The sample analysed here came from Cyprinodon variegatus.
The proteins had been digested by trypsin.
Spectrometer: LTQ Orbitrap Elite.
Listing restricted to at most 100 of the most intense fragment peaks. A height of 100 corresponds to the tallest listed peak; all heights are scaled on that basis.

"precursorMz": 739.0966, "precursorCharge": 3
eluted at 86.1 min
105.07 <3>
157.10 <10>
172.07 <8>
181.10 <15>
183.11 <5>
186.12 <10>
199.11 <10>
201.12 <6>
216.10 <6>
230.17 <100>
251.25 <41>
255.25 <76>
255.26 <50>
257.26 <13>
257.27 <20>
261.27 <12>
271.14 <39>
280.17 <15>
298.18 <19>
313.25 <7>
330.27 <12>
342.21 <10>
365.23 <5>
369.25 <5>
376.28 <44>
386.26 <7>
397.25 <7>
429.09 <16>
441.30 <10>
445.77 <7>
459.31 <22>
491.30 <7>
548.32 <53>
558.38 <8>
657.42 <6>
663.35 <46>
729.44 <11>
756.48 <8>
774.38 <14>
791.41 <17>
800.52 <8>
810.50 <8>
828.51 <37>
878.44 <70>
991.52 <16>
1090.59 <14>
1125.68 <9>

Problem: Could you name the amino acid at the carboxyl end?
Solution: Residue: lysine (K).

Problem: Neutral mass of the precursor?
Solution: In daltons, 2214.268, from (m/z − 1.00728) × 3.

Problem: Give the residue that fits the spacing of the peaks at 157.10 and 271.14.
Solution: The observed gap, 114.04, agrees with the residue mass of asparagine (N), 114.04.

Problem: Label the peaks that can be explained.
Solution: 157.10 = b2, 172.07 = int. GN, 181.10 = int. PT-H2O, 183.11 = int. VT-H2O, 199.11 = int. PT, 201.12 = int. VT, 216.10 = int. SQ, 230.17 = tag ion, 271.14 = b3, 280.17 = int. PTV-H2O, 298.18 = int. PTV, 376.28 = y1, 397.25 = int. PTVV, 441.30 = int. TK[+229.1629]-H2O, 459.31 = int. TK[+229.1629], 491.30 = y2, 548.32 = y3, 558.38 = int. VTK[+229.1629], 657.42 = int. TK[+229.1629]PT, 663.35 = y4, 774.38 = y5-NH3, 791.41 = y5, 800.52 = a6, 810.50 = b6-H2O, 828.51 = b6, 878.44 = y6, 991.52 = y7, 1090.59 = y8, 1125.68 = b9

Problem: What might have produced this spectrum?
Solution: VGNVTK[+229.1629]PTVVISQDGDK[+229.1629] - high, 99%

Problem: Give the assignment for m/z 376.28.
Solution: m/z 376.28 is assigned as y1, that is, the last residue (K), charge 1+.

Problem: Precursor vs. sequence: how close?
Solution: The m/z should be 739.0948 in theory, so the error is +2.4 ppm.

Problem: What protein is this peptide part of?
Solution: Cellular retinoic acid-binding protein 1 (A0A3Q2DP56), residues 33 to 49.